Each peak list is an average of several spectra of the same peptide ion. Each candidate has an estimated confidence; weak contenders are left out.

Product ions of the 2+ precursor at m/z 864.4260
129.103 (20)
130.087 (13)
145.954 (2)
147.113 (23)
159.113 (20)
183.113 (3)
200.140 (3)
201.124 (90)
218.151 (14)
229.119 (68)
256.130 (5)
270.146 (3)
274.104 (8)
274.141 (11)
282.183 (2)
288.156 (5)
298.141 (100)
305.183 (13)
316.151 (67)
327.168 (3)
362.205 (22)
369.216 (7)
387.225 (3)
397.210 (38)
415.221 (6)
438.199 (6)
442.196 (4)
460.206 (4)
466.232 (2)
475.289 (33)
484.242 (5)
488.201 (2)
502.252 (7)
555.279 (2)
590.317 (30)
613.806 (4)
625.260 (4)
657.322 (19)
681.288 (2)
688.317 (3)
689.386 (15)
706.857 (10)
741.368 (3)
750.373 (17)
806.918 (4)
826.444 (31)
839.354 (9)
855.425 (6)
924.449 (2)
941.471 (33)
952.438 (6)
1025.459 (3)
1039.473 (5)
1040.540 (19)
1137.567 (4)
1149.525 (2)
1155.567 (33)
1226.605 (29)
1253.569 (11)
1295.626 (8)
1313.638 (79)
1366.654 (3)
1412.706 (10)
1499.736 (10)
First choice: DLSVSADVDHVDLGSAK
Est. probability: 99%
PTMs: none; Bond coverage: 16 of 16; Order taken from the database: none
Annotated peaks: {"y_1-H2O": 129.103, "y_1-NH3": 130.087, "y_1": 147.113, "y_2-H2O": 200.140, "a_2": 201.124, "y_2": 218.151, "b_2": 229.119, "int(SVS-H2O)": 256.130, "int(SAD)": 274.104, "int(SVS)": 274.141, "a_3": 288.156, "b_3-H2O": 298.141, "y_3": 305.183, "b_3": 316.151, "y_4": 362.205, "a_4": 387.225, "b_4-H2O": 397.210, "b_4": 415.221, "y_5": 475.289, "b_5-H2O": 484.242, "b_5": 502.252, "b_6-H2O": 555.279, "y_6": 590.317, "y_12^2": 613.806, "y_13^2": 657.322, "b_7": 688.317, "y_7": 689.386, "y_14^2": 706.857, "y_15-H2O^2": 741.368, "y_15^2": 750.373, "y_16^2": 806.918, "y_8": 826.444, "p-H2O^2": 855.425, "y_9-NH3": 924.449, "y_9": 941.471, "b_10": 1039.473, "y_10": 1040.540, "y_11-H2O": 1137.567, "y_11": 1155.567, "y_12": 1226.605, "b_12": 1253.569, "y_13-H2O": 1295.626, "y_13": 1313.638, "b_13": 1366.654, "y_14": 1412.706, "y_15": 1499.736}

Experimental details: Material from Escherichia coli was analysed. Fragmentation: HCD.